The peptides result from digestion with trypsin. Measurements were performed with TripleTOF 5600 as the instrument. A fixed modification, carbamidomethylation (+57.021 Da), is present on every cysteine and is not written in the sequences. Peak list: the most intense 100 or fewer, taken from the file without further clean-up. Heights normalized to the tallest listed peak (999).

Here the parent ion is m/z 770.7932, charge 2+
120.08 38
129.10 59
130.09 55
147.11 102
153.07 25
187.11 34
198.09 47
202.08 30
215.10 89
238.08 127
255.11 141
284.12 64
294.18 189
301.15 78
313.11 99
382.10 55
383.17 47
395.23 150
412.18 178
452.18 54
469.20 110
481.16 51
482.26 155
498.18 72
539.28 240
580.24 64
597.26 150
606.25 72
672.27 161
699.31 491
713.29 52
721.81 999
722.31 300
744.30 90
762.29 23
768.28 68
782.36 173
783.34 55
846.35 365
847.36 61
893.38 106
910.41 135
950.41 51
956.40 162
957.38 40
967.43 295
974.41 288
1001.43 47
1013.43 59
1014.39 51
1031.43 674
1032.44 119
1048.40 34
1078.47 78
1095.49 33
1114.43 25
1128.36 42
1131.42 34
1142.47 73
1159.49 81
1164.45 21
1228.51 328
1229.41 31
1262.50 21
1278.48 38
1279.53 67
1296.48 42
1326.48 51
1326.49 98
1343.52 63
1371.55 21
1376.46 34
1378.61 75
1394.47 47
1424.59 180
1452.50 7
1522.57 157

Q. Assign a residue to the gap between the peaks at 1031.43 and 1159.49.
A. A gap of 128.06 fits glutamine (Q), residue mass 128.06.

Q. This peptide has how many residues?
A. A total of 13 residues.

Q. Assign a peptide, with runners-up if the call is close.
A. VDS[Phospho]QGQM[Oxidation]CGSTFK, 99%

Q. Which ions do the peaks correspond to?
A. 120.08 F immonium, 129.10 y1-H2O, 130.09 y1-NH3, 147.11 y1, 187.11 a2, 215.10 b2, 284.12 b3-H3PO4, 294.18 y2, 382.10 b3, 395.23 y3, 412.18 b4-H3PO4, 469.20 b5-H3PO4, 482.26 y4, 539.28 y5, 580.24 y10^2+, 597.26 b6-H3PO4, 672.27 y12-H3PO4^2+, 699.31 y6, 721.81 p-H3PO4^2+, 722.31 p-H3PO4^2+ M+1, 744.30 b7-H3PO4, 762.29 p-NH3^2+, 846.35 y7, 847.36 y7 M+1, 910.41 y8-CH4SO, 956.40 y8-H2O, 957.38 y8-NH3, 967.43 y9-CH4SO, 974.41 y8, 1014.39 y9-NH3, 1031.43 y9, 1032.44 y9 M+1, 1095.49 y10-CH4SO, 1159.49 y10, 1228.51 y11-H3PO4, 1296.48 b12-H3PO4, 1326.48 y11, 1343.52 y12-H3PO4, 1376.46 b12-H2O, 1394.47 b12

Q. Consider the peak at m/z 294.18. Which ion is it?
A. Peak at m/z 294.18, assigned y2: the last 2 residues (FK), charge 1+.

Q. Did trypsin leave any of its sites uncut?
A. Missed cleavages: none.

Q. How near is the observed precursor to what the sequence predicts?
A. Against the calculated m/z of 770.7940, the error is -1.1 ppm.